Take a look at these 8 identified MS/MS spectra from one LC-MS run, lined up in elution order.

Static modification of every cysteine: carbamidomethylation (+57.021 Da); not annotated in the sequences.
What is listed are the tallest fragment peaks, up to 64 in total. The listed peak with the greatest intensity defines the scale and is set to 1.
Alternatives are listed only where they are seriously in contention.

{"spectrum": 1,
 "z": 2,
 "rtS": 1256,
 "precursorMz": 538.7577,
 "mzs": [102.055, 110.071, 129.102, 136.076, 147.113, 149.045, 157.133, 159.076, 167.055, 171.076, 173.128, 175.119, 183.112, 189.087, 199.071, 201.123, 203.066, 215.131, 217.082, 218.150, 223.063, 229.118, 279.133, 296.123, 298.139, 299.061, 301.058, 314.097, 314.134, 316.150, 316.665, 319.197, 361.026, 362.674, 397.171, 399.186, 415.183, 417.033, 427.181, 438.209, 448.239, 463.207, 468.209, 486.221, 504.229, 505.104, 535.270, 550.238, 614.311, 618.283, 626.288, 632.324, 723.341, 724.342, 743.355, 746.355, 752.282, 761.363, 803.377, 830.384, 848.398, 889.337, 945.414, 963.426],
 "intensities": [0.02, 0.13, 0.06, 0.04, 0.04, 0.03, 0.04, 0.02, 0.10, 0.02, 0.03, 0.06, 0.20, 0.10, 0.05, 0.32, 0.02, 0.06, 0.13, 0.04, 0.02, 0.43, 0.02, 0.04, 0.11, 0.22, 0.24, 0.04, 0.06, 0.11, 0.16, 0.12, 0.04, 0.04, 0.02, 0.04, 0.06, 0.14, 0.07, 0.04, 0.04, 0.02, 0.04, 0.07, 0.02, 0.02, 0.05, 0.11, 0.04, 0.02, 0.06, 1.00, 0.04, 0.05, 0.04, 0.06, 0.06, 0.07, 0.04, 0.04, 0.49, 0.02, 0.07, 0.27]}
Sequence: LDSEPSETAK
How sure: high, 99%
Not ruled out: none in contention
Error: -2.3 ppm; Taxon: Mus musculus
Annotation:
- 632.324: y6
- 848.398: y8
- 229.118: b2
- 201.123: a2
- 963.426: y9
- 316.665: y6^2+
- 217.082: int SE
- 319.197: y3
- 316.150: b3
- 298.139: b3-18
- 189.087: int SE-28
- 427.181: b4-18
- 761.363: y7
- 945.414: y9-18
- 486.221: int PSETA
- 314.134: int SEP
- 415.183: int PSET
- 129.102: y1-18
- 199.071: int SE-18
- 535.270: y5
- 296.123: int SEP-18
- 147.113: y1
- 614.311: y6-18
- 743.355: y7-18
- 448.239: y4
- 830.384: y8-18
- 218.150: y2
- 102.055: immonium E
- 203.066: int DS
Likely interfering peptide: DRDYSDHPSGGSYR (3+, m/z 537.90): y1 175.119, y6 626.288, y7 723.341, b6 752.282, b7 889.337

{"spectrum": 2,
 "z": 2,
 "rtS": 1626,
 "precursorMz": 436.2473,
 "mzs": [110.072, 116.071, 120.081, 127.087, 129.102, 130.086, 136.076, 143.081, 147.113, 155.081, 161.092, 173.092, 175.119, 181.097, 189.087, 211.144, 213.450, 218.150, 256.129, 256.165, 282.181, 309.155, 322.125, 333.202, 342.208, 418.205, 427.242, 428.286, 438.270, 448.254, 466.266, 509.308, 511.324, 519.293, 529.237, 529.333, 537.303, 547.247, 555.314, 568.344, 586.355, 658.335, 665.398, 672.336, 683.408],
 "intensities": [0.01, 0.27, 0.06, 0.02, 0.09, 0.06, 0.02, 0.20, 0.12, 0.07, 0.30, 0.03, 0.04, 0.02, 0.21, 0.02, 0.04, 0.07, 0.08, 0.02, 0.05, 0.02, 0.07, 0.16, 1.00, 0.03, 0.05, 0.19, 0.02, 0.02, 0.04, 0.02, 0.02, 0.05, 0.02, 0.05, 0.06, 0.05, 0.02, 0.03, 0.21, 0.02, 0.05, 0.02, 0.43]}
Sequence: STPGTPLAK
How sure: high, 99%
Not ruled out: none in contention
Error: -1.2 ppm; Taxon: Mus musculus
Annotation:
- 342.208: y7^2+
- 683.408: y7
- 161.092: a2
- 189.087: b2
- 586.355: y6
- 428.286: y4
- 333.202: y7-18^2+
- 147.113: y1
- 129.102: y1-18
- 256.129: int TPG
- 218.150: y2
- 155.081: int PG
- 537.303: int PGTPLA
- 130.086: y1-17
- 529.333: y5
- 665.398: y7-18
- 282.181: int PLA
- 427.242: prec-18^2+
- 466.266: int PGTPL
- 568.344: y6-18
- 511.324: y5-18
- 211.144: int PL
- 256.165: y5-18^2+
- 127.087: int PG-28

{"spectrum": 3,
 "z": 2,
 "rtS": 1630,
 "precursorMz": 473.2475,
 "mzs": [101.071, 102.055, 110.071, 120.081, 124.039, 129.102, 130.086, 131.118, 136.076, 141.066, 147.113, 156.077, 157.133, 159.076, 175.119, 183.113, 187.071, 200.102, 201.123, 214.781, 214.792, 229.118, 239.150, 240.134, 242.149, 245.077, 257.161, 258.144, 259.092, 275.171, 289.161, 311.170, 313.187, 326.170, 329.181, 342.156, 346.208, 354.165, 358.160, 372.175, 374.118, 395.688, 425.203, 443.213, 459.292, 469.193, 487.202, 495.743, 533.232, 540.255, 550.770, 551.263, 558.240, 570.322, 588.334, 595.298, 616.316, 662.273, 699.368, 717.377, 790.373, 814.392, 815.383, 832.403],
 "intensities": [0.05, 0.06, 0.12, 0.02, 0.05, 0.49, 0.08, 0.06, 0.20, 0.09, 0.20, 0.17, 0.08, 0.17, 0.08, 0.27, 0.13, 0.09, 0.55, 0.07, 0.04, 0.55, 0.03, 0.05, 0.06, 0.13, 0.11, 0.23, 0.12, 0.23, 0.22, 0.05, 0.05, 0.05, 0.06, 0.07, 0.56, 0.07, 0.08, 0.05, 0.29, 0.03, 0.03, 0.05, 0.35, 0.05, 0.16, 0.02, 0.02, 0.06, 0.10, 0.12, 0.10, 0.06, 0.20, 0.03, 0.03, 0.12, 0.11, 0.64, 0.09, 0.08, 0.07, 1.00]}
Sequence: LDEEIAQK
How sure: high, 99%
Not ruled out: none in contention
Error: -1.1 ppm; Taxon: Mus musculus
Annotation:
- 832.403: y7
- 717.377: y6
- 346.208: y3
- 229.118: b2
- 201.123: a2
- 129.102: y1-18
- 459.292: y4
- 374.118: int DEE
- 275.171: y2
- 258.144: y2-17
- 147.113: y1
- 588.334: y5
- 487.202: b4
- 245.077: int DE
- 259.092: int EE
- 257.161: y2-18
- 699.368: y6-18
- 200.102: int AQ
- 130.086: y1-17
- 358.160: b3
- 814.392: y7-18
- 354.165: int EEI-18
- 815.383: y7-17
- 329.181: y3-17
- 102.055: immonium E
- 570.322: y5-18
- 101.071: immonium Q
- 313.187: int IAQ
- 443.213: int EEIA
- 469.193: b4-18
- 372.175: int EEI

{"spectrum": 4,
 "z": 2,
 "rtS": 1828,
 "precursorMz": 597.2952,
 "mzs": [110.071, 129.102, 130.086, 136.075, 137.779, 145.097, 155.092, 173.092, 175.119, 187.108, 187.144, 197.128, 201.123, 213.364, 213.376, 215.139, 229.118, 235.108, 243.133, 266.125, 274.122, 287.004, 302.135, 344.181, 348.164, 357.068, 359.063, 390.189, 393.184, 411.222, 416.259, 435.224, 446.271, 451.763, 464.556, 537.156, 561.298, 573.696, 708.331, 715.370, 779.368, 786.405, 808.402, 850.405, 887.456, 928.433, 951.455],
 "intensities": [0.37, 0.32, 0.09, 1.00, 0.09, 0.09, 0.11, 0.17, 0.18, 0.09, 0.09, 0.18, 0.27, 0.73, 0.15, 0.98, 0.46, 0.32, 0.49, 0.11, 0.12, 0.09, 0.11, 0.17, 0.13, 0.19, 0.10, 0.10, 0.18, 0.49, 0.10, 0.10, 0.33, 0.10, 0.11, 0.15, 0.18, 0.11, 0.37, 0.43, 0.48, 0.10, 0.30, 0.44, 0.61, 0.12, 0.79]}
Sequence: IETAAM(+15.99)DGTLR
How sure: high, 99%
Not ruled out: none in contention
Error: +0.0 ppm; Taxon: Mus musculus
Annotation:
- 215.139: a2
- 951.455: y9
- 887.456: y9-64
- 243.133: b2
- 779.368: y7
- 850.405: y8
- 715.370: y7-64
- 708.331: y6
- 446.271: y4
- 561.298: y5
- 175.119: y1
- 344.181: b3
- 302.135: int ETA
- 786.405: y8-64
- 390.189: y7^2+

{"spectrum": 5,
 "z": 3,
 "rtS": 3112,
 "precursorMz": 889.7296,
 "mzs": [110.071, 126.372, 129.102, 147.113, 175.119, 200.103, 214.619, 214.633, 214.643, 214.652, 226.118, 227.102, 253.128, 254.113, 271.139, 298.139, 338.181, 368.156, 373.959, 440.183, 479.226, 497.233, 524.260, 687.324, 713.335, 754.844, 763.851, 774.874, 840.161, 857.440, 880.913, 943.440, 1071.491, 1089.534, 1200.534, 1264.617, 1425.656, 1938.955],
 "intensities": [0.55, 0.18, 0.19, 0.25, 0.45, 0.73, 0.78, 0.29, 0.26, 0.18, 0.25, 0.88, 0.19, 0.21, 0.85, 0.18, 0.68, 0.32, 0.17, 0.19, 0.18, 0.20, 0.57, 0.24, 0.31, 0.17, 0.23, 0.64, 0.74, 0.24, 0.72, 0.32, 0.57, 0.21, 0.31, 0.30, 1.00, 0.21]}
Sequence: QAAPEPDPSTM(+15.99)TPQEQQQYWYR
How sure: high, 99%
Not ruled out: none in contention
Error: -1.4 ppm; Taxon: Mus musculus
Annotation:
- 1425.656: y10
- 227.102: int PE
- 271.139: b3
- 200.103: b2
- 338.181: y2
- 524.260: y3
- 1071.491: y7
- 175.119: y1
- 943.440: y6
- 1200.534: y8
- 713.335: y10^2+
- 226.118: int PQ
- 687.324: y4
- 763.851: y11^2+
- 254.113: b3-17
- 497.233: b5
- 253.128: b3-18
- 298.139: int APE
- 479.226: b5-18
- 754.844: y11-18^2+

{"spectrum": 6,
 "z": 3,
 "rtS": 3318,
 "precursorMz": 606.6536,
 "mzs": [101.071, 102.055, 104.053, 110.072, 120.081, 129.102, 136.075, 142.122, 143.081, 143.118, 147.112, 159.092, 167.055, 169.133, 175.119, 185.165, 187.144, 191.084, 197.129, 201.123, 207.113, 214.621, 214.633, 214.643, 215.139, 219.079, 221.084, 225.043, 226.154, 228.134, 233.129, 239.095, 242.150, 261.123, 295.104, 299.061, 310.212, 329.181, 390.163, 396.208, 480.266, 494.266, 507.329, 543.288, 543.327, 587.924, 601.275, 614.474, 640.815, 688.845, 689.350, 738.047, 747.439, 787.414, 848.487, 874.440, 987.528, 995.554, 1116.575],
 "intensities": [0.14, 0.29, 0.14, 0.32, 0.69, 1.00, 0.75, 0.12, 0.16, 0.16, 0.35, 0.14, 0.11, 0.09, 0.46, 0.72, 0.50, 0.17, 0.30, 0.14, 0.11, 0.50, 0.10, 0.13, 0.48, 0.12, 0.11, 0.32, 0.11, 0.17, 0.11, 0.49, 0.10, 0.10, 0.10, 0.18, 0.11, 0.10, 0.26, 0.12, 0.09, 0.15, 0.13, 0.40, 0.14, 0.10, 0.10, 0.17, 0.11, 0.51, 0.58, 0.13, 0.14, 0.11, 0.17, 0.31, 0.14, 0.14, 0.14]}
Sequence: LTINPYEISGCPKPTK
How sure: fairly high, 90%
Not ruled out: none in contention
Error: -0.2 ppm; Taxon: Mus musculus
Annotation:
- 129.102: y1-18
- 136.075: immonium Y
- 689.350: y12^2+ iso1
- 688.845: y12^2+
- 187.144: a2
- 215.139: b2
- 147.112: y1
- 874.440: y8
- 197.129: b2-18
- 102.055: immonium E
- 390.163: int PYE
- 494.266: y9^2+
- 1116.575: y10
- 987.528: y9
- 310.212: b3-18
- 787.414: y7
- 329.181: int TIN

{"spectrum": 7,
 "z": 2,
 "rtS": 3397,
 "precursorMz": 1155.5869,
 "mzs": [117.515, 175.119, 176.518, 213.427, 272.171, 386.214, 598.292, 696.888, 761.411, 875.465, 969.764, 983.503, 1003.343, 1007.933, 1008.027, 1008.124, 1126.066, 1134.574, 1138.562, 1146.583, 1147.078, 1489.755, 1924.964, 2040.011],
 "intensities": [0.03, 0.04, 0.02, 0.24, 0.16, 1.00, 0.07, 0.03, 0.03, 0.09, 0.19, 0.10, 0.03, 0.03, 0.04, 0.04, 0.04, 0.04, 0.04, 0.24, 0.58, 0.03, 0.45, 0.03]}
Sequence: KSESEVEEAAAIIAQRPDNPR
How sure: fairly high, 90%
Not ruled out: none in contention
Error: -0.8 ppm; Taxon: Mus musculus
Annotation:
- 386.214: y3
- 1147.078: prec-17^2+
- 1924.964: b18
- 1146.583: prec-18^2+
- 272.171: y2
- 983.503: y18^2+
- 875.465: y16^2+
- 598.292: y5
- 175.119: y1
- 761.411: y14^2+
- 696.888: y13^2+

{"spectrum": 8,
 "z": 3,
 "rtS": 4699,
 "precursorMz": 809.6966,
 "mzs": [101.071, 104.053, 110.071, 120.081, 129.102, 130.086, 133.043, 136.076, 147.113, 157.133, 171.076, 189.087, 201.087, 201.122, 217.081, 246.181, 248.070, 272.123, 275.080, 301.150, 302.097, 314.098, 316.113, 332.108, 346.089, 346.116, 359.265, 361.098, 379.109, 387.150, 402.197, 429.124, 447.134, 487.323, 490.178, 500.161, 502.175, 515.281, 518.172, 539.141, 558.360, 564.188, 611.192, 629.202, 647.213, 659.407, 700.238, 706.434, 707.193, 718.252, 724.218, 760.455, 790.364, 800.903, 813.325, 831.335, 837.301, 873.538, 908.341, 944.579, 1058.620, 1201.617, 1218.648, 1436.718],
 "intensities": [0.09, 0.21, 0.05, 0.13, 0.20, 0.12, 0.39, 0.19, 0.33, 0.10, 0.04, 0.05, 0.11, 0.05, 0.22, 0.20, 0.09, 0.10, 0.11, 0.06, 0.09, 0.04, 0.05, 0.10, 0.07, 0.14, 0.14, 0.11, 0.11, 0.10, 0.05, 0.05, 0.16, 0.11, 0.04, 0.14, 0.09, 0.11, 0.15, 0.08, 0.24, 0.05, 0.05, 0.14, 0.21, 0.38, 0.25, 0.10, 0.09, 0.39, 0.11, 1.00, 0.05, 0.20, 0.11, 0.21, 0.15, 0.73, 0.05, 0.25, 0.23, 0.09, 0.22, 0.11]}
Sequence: TDDDAEAICSMCNALTTAQIVK
How sure: high, 99%
Not ruled out: none in contention
Error: -3.5 ppm; Taxon: Mus musculus
Annotation:
- 760.455: y7
- 873.538: y8
- 718.252: b7
- 133.043: immonium C(cam)
- 659.407: y6
- 147.113: y1
- 700.238: b7-18
- 944.579: y9
- 558.360: y5
- 1058.620: y10
- 1218.648: y11
- 217.081: b2
- 831.335: b8
- 647.213: b6
- 104.053: immonium M
- 246.181: y2
- 129.102: y1-18
- 447.134: b4
- 518.172: b5
- 629.202: b6-18
- 346.116: int CNA
- 359.265: y3
- 500.161: b5-18
- 130.086: y1-17
- 201.087: int AE
- 813.325: b8-18
- 379.109: int CSM
- 487.323: y4
- 361.098: int CSM-18
- 275.080: int CN
- 1436.718: y13
- 272.123: int AEA
- 387.150: int DAEA
- 332.108: b3
- 248.070: int CS
- 302.097: int DDA
- 101.071: immonium Q
- 1201.617: y11-17
- 539.141: int CSMC
- 346.089: int DDD
- 301.150: int TAQ
- 316.113: int DAE
- 402.197: int TTAQ
- 189.087: a2
- 790.364: y14-17^2+
- 429.124: b4-18
- 314.098: b3-18
- 490.178: a5

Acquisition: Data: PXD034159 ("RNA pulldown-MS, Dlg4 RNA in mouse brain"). The sample under study is from Mus musculus. Experimental condition: material: brain lysate; extract: RNA pulldown eluate (biotin elution). The protease used was trypsin. Analysis was carried out on Q Exactive HF.